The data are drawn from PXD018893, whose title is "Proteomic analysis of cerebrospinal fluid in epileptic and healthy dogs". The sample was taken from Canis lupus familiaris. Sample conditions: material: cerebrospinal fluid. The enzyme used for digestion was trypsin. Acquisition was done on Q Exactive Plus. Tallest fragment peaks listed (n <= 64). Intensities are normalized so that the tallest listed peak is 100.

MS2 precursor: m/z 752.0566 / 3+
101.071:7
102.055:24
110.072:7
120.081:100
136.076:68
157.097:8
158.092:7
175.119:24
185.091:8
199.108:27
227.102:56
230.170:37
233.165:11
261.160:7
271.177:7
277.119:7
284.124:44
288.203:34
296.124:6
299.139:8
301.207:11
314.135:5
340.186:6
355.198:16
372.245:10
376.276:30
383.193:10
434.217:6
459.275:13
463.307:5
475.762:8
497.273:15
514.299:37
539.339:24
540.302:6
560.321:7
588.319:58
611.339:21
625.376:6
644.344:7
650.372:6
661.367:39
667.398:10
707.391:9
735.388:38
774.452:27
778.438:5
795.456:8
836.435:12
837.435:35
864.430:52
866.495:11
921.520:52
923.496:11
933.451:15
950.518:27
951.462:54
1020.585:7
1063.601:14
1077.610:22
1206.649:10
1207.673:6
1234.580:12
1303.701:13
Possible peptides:
1) (tmt)-AASEFESPEGVFLFPELR (99%)
Modified residues: a TMT 6/10/11-plex tag on the N-terminus
Molecular formula: C102[13C]4H157N22[15N]O31
Calculated monoisotopic mass: 2253.1520 Da
Error: -1.8 ppm
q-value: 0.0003
Peak identities: {"120.081": "immonium F", "588.319": "b(4)", "227.102": "int PE", "951.462": "b(7)", "864.430": "b(6)", "921.520": "y(7)", "284.124": "int PEG", "661.367": "y(5)", "735.388": "b(5)", "514.299": "y(4)", "230.170": "tag ion", "288.203": "y(2)", "774.452": "y(6)", "199.108": "int PE-CO", "175.119": "y(1)", "102.055": "immonium E", "1077.610": "y(9)", "933.451": "b(7)-H2O", "497.273": "y(4)-NH3", "459.275": "b(3)", "1303.701": "y(11)", "1234.580": "b(10)", "836.435": "a(6)", "301.207": "b(1)", "233.165": "int FL-CO", "383.193": "int PEGV", "372.245": "b(2)", "1206.649": "y(10)", "707.391": "a(5)", "185.091": "int SP", "157.097": "int GV", "261.160": "int FL", "560.321": "a(4)", "271.177": "y(2)-NH3", "158.092": "y(1)-NH3", "644.344": "y(5)-NH3", "277.119": "int EF", "1020.585": "y(8)", "296.124": "int ESP-H2O", "340.186": "int PEL", "314.135": "int ESP"}